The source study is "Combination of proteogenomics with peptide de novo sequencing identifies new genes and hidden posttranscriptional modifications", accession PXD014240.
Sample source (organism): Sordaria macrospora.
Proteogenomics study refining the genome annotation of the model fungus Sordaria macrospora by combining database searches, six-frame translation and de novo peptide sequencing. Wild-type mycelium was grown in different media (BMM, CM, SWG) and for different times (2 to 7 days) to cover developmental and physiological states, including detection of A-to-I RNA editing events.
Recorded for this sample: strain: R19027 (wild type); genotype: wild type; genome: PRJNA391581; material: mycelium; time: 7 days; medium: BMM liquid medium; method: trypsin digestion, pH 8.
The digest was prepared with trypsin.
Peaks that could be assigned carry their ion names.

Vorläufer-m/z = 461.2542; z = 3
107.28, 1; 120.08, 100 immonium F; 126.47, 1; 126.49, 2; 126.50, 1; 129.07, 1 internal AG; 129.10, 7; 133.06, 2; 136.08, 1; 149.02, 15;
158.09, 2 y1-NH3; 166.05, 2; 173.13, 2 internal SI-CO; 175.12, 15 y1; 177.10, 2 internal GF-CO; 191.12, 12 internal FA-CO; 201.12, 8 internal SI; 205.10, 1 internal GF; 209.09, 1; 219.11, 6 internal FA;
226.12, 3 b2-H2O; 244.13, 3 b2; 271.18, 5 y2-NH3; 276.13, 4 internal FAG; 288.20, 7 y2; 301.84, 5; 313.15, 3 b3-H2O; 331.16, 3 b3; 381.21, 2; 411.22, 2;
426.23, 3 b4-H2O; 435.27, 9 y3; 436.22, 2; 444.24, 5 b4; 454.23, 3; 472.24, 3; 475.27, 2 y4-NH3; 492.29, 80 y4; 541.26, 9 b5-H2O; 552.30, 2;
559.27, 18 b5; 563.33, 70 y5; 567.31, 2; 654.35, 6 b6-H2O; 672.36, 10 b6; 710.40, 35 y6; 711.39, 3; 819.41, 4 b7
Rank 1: DKSIN[Deamidated]LFAGFLR
Certainty: 99%
Calculated mass: 1380.7402 Da; Precursor mass error: +0.4 ppm; Bond coverage: 10 of 11; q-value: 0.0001; Protein: FAS1 domain-containing protein (SMACR_05783, A0A8S8ZEW8); Species: Sordaria macrospora; Observed mass: 1380.741 Da